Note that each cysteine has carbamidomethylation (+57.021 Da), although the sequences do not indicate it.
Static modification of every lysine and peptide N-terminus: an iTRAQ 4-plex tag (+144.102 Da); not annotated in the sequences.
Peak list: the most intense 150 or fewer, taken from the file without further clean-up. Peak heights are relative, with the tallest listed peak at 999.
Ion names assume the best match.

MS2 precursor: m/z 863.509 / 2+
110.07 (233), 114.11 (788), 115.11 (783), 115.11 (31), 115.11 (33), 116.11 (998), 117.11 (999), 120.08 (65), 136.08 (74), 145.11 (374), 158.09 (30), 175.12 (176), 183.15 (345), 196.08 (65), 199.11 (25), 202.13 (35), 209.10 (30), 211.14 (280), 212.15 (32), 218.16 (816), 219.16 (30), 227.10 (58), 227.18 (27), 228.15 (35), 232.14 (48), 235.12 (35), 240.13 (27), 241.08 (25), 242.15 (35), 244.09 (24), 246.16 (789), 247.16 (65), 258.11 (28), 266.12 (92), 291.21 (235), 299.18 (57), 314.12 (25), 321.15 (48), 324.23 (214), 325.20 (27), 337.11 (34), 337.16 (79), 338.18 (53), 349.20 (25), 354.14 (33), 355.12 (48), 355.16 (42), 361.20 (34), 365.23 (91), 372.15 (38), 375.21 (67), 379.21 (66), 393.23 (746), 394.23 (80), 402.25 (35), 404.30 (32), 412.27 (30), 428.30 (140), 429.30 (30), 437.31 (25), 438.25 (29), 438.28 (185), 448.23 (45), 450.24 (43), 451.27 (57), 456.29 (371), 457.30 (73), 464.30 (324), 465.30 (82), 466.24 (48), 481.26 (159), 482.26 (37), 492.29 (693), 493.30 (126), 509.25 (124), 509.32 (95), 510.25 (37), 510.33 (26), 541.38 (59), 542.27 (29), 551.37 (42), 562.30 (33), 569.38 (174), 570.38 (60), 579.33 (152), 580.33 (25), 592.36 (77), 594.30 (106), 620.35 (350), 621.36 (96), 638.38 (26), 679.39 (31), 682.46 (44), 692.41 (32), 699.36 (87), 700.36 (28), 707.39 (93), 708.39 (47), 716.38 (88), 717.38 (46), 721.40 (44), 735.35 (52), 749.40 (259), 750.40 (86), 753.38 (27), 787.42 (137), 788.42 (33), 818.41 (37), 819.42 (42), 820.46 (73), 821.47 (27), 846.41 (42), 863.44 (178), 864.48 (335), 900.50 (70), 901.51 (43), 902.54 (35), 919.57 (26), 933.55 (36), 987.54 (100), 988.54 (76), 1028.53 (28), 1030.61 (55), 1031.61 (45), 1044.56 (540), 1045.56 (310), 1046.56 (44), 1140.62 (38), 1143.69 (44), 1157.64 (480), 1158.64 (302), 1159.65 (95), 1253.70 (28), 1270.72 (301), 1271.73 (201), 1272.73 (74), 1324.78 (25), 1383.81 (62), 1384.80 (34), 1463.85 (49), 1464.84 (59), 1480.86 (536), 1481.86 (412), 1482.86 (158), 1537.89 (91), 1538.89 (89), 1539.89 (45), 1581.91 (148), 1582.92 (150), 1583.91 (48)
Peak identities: 117.11 is reporter | 116.11 is reporter | 218.16 is a1 | 246.16 is b1 | 114.11 is reporter | 115.11 is reporter | 1044.56 is y9 | 1480.86 is y13 | 1157.64 is y10 | 1481.86 is y13 isotope | 145.11 is whole tag | 456.29 is b3 | 183.15 is PI-CO internal | 1045.56 is y9 isotope | 1158.64 is y10 isotope | 1270.72 is y11 | 211.14 is PI internal | 110.07 is immonium H | 324.23 is PIL internal | 1271.73 is y11 isotope | 438.28 is b3-H2O | 175.12 is y1 | 569.38 is b4 | 1482.86 is y13 2nd isotope | 579.33 is y4 | 428.30 is a3 | 787.42 is y6 | 987.54 is y8 | 1159.65 is y10 2nd isotope | 266.12 is HQ internal | 716.38 is y5 | 699.36 is y5-NH3 | 337.16 is AHQ internal | 988.54 is y8 isotope | 136.08 is immonium Y | 1272.73 is y11 2nd isotope | 457.30 is b3 isotope | 900.50 is y7 | 379.21 is HQI internal | 247.16 is b1 isotope | 1383.81 is y12 | 570.38 is b4 isotope | 541.38 is a4 | 451.27 is y3 | 338.18 is y2 | 321.15 is y2-NH3 | 717.38 is y5 isotope | 1046.56 is y9 2nd isotope | 682.46 is b5 | 450.24 is LAHQ internal | 901.51 is y7 isotope | 551.37 is b4-H2O | 1140.62 is y10-NH3 | 242.15 is QI internal | 1384.80 is y12 isotope | 562.30 is y4-NH3 | 788.42 is y6 isotope | 115.11 is reporter | 692.41 is y12++ | 212.15 is PI internal isotope | 115.11 is reporter | 209.10 is AH internal | 219.16 is a1 isotope | 429.30 is a3 isotope | 158.09 is y1-NH3 | 542.27 is HQIY internal | 1253.70 is y11-NH3 | 700.36 is y5-NH3 isotope | 227.18 is IL internal | 325.20 is b2-H2O | 638.38 is b11++ | 437.31 is PILL internal | 580.33 is y4 isotope
Candidates, best first:
#1 TPILLGSLAHQIYR, 99%
Formula: C77[13C]3H132N21[15N]O20
Cleavages seen: 13 of 13
Protein: 3-hydroxyisobutyrate dehydrogenase, mitochondrial (Hibadh, Q99L13)
Observed mass: 1725.003 Da

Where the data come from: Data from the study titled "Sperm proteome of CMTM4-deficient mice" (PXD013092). The sample originates from Mus musculus. Sample details: material: sperm; itraq mix: Cmtm4 knockout and wild type. Enzymatic digestion was performed using trypsin. Data acquired on Q Exactive.